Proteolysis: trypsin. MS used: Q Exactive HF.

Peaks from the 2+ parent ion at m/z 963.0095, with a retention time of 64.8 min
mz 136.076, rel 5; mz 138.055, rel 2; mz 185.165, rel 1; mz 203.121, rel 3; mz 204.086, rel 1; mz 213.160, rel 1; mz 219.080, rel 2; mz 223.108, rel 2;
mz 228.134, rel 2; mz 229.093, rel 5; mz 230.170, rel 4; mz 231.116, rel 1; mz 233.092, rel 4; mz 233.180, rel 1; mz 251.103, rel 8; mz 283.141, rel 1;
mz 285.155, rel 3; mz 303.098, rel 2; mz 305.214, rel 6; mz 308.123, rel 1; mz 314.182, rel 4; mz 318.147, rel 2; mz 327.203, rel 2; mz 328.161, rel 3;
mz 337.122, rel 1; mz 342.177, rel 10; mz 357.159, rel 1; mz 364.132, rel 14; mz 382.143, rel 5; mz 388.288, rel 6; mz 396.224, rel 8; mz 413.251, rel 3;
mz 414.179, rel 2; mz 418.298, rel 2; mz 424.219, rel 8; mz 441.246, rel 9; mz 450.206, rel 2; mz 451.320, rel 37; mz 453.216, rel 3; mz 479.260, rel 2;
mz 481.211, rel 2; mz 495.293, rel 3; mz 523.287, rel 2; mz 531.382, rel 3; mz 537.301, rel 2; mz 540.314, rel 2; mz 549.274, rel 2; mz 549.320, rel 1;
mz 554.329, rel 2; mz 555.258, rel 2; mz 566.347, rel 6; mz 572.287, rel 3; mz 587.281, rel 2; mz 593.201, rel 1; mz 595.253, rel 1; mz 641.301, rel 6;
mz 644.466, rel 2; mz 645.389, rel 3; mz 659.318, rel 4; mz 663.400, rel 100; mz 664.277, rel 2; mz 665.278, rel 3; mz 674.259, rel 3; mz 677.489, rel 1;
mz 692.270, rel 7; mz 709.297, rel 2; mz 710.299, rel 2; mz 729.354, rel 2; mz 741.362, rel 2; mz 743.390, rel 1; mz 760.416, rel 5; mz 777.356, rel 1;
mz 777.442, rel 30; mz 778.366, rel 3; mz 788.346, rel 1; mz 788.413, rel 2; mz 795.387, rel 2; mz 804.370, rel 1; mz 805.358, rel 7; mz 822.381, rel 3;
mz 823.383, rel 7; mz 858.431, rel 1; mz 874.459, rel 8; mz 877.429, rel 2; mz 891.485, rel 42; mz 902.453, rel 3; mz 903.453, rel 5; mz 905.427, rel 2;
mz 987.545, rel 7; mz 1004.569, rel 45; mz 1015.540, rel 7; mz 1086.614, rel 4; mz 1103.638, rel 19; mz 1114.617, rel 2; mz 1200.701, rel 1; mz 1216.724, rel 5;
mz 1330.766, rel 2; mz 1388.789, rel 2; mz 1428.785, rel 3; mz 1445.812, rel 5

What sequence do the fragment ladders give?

Precursor: m/z 963.0095; charge: 2+; neutral mass: 1924.004 Da.

We read the y series from the C-terminus, starting from water plus a proton (19.018):
y1 451.320: +432.302 = K(+304.21)
y2 566.347: +115.027 = D
y3 663.400: +97.053 = P
y4 777.442: +114.042 = N
y5 891.485: +114.043 = N
y6 1004.569: +113.084 = L/I
y7 1103.638: +99.069 = V
y8 1216.724: +113.086 = L/I
y9 1330.766: +114.042 = N
Taking the last y ion from MH+ leaves 594.25 = residues left unassigned

Take a proton (1.007) as the start and read the b series from the N-terminus:
b2 251.103: +250.096 = a gap, perhaps S + Y
b3 382.143: +131.040 = M
b4 481.211: +99.068 = V
b(n) 595.253: +114.042 = maybe N, or G + G
b(n) 709.297: +114.044 = N
b(n) 822.381: +113.084 = L/I

The steps fix {250.096}MV{114.042}NLVLNNPDK[TMTpro], where a mass stands for residues that they leave open. Mass does not tell L from I, so L stands for either.

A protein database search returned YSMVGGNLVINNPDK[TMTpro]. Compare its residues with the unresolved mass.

YS weighs 250.095, for the gap of 250.096.
GG weighs 114.043, for the gap of 114.042.
Its calculated mass is 1924.005 Da, and the precursor gives 1924.004.

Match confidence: firm
Peak identities: {"451.320": "y1", "566.347": "y2", "663.400": "y3", "777.442": "y4", "891.485": "y5", "1004.569": "y6", "1103.638": "y7", "1216.724": "y8", "1330.766": "y9", "251.103": "b2", "382.143": "b3", "481.211": "b4", "595.253": "b6", "709.297": "b7", "822.381": "b8", "549.320": "y2-NH3", "645.389": "y3-H2O", "760.416": "y4-NH3", "874.459": "y5-NH3", "987.545": "y6-NH3", "1086.614": "y7-NH3", "233.092": "b2-H2O", "364.132": "b3-H2O", "692.270": "b7-NH3", "804.370": "b8-H2O", "805.358": "b8-NH3", "223.108": "a2", "453.216": "a4", "185.165": "internal LV-CO", "203.121": "internal MV-CO", "213.160": "internal LV", "219.080": "internal SM", "228.134": "internal NL", "229.093": "internal NN", "231.116": "internal MV", "285.155": "internal GNL", "318.147": "internal SMV", "327.203": "internal NLV", "328.161": "internal VGGN", "342.177": "internal INN", "441.246": "internal VINN", "136.076": "imm(Y)", "305.214": "tag ion"}